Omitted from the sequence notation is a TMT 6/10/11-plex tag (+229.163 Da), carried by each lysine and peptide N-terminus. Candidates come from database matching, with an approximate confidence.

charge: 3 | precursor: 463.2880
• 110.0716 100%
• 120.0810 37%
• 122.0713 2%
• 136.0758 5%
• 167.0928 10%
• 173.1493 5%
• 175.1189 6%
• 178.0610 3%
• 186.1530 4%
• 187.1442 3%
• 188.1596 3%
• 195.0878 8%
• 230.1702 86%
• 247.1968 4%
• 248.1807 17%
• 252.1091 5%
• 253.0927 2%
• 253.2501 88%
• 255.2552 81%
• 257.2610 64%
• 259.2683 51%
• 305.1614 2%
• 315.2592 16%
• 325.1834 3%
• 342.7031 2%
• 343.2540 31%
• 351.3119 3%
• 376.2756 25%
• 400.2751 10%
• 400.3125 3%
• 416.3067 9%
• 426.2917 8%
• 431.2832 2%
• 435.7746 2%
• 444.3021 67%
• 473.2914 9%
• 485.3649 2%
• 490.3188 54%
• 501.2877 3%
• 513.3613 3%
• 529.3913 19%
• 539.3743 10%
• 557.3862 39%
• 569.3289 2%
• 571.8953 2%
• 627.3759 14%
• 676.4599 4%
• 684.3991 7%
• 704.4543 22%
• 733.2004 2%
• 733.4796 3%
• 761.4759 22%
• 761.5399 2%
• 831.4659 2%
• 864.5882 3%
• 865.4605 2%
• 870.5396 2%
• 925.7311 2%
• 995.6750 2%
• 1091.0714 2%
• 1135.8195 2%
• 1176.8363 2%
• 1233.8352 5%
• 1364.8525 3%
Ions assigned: 110.0716 (H immonium); 120.0810 (F immonium); 167.0928 (internal GH-CO); 195.0878 (internal GH); 230.1702 (whole tag); 252.1091 (internal HN); 315.2592 (a1); 342.7031 (y4 2+); 343.2540 (b1); 376.2756 (y1); 416.3067 (a2); 426.2917 (b2-H2O); 444.3021 (b2); 473.2914 (y2-NH3); 490.3188 (y2); 529.3913 (a3); 539.3743 (b3-H2O); 557.3862 (b3); 627.3759 (y3); 676.4599 (a4); 684.3991 (y4); 704.4543 (b4); 733.4796 (a5); 761.4759 (b5); 831.4659 (y5)
Sequence: LTIFGHNK (99%)
Mods: only the fixed ones
Elemental formula: C59[13C]8H108N14[15N]2O15
Mass error: +2.3 ppm
Bonds covered: 7 of 7
Residues whose order the peaks leave open: none

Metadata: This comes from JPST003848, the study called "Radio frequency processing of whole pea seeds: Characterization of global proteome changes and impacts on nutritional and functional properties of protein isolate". The material is from Lathyrus oleraceus subsp. oleraceus. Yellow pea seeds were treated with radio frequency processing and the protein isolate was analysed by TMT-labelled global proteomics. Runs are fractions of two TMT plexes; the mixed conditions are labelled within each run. The sample: material: seed protein isolate. Protein cleavage by trypsin. Acquired on Q Exactive.